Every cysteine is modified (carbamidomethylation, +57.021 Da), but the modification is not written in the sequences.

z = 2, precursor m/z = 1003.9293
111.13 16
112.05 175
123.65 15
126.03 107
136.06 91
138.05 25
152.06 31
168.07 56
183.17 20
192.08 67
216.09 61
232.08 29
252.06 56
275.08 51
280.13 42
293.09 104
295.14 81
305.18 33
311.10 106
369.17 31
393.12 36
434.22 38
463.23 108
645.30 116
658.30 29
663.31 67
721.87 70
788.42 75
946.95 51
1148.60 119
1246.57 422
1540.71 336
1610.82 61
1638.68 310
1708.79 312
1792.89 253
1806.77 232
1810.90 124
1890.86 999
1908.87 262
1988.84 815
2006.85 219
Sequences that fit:
1. EAPAPQS[+79.9663]PPPS[+79.9663]PEKEASK - very likely
Mods: phosphorylation on S7 and phosphorylation on S11 | Elemental formula: C80H129N21O35P2 | Calculated monoisotopic mass: 2005.8435 Da | Intensity explained: 37% | Taxon: Exaiptasia diaphana
Identified fragments: b3-H2O 280.13 | y3 305.18 | b4 369.17 | PQS[+79.9663] internal 393.12 | y4 434.22 | y12-H3PO4^2+ 658.30 | b7-H3PO4 663.31 | y7 788.42 | y11-H3PO4 1148.60 | y11 1246.57 | y14-H3PO4 1540.71 | y14 1638.68 | y16-H3PO4 1708.79 | y16 1806.77 | precursor 2006.85

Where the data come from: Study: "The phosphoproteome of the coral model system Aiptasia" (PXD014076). The sample material stems from Exaiptasia diaphana. Phosphoproteomics of the sea anemone Aiptasia comparing aposymbiotic (symbiont-free) and symbiotic anemones. For digestion, trypsin was used. Fragments with a clear isotope pattern were recalculated as singly charged ions.